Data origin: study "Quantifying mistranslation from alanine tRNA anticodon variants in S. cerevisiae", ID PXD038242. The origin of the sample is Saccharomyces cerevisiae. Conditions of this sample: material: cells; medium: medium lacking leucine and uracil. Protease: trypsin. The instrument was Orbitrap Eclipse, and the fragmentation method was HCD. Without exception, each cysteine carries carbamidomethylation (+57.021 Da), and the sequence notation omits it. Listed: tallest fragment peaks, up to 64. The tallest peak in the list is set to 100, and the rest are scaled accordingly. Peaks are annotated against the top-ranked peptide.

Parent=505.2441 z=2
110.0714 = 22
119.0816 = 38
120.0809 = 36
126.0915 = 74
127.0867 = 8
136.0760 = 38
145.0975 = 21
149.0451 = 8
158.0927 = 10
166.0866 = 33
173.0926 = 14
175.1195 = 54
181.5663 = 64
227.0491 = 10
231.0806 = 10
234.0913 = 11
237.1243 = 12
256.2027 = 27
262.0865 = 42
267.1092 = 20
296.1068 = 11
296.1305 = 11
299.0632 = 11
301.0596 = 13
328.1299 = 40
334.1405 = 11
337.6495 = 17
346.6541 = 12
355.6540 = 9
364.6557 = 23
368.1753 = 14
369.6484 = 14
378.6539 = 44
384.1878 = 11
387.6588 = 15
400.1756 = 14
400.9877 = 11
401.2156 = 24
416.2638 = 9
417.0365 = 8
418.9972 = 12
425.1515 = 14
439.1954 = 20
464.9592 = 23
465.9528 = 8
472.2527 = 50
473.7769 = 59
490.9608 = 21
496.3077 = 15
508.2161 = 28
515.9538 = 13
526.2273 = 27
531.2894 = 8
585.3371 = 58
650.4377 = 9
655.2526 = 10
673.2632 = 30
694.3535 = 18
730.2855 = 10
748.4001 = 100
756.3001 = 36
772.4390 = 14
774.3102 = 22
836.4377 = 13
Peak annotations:
175.1195,y1
401.2156,y3
472.2527,y4
585.3371,y5
748.4001,y6
262.0865,b2
425.1515,b3
158.0927,y1-NH3
384.1878,y3-NH3
234.0913,a2
136.0760,imm(Y)
Plausible peptides:
  TCYLAPER (99%)
Formula: C43H68N12O14S
Calculated monoisotopic mass: 1008.4699 Da
Error: +3.7 ppm
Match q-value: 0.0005
Protein match: Serine/threonine-protein kinase VPS15 (VPS15, P22219)
Species: Saccharomyces cerevisiae
Neutral mass: 1008.474 Da
Order taken from the database: T1-C2, P6-E7